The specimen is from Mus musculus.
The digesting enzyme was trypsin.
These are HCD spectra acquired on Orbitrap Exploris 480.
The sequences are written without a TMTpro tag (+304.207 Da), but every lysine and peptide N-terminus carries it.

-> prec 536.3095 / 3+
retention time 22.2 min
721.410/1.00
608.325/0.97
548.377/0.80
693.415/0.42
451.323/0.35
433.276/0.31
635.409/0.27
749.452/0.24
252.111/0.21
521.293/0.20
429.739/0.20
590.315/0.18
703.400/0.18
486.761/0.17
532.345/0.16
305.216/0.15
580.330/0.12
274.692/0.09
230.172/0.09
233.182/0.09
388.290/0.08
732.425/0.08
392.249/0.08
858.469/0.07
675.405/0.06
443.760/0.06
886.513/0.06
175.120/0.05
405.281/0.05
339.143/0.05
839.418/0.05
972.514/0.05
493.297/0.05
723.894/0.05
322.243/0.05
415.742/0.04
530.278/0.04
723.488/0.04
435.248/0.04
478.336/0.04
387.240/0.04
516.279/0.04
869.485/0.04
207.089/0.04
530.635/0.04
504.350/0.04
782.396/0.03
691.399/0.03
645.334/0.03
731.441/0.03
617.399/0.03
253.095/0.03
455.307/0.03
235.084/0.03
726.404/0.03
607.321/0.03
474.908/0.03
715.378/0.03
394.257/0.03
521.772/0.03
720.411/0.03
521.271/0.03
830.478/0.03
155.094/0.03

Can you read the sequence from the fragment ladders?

The precursor has m/z 536.3095 and charge 3+, which gives a neutral mass of 1605.907 Da.

The y series is read from the C-terminus and starts from water plus a proton (19.018):
y1 451.323: +432.305 = K(+304.21)
y2 548.377: +97.054 = P
y3 635.409: +87.032 = S
y4 749.452: +114.043 = N
y5 886.513: +137.061 = H
From the last y ion up to MH+: 720.40 = an unresolved gap

b series, N-terminal residue first, counted from a proton (1.007):
b1 392.249: +391.242 = S with the terminal +304.21
b2 521.293: +129.044 = E
b3 608.325: +87.032 = S
b4 721.410: +113.085 = L/I
b5 858.469: +137.059 = H
b6 972.514: +114.045 = N
Step from the last b ion to MH+ less water: 616.39 = an unresolved gap

Peptide: SESIHNSPK | calculated mass: 1605.897 Da. These steps cannot tell L from I.

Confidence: confident
Peak assignments:
252.111	HN internal
274.692	y2^2
305.216	intact tag
339.143	HNS internal
392.249	b1
429.739	b5^2
435.248	y5-17^2
443.760	y5^2
451.323	y1
486.761	b6^2
493.297	a2
521.271	b7-18^2
521.293	b2
521.772	b7-18^2 M+1
530.278	b7^2
530.635	precursor-17^3
548.377	y2
580.330	a3
590.315	b3-18
608.325	b3
617.399	y3-18
635.409	y3
693.415	a4
703.400	b4-18
721.410	b4
731.441	y4-18
732.425	y4-17
749.452	y4
830.478	a5
858.469	b5
869.485	y5-17
886.513	y5
972.514	b6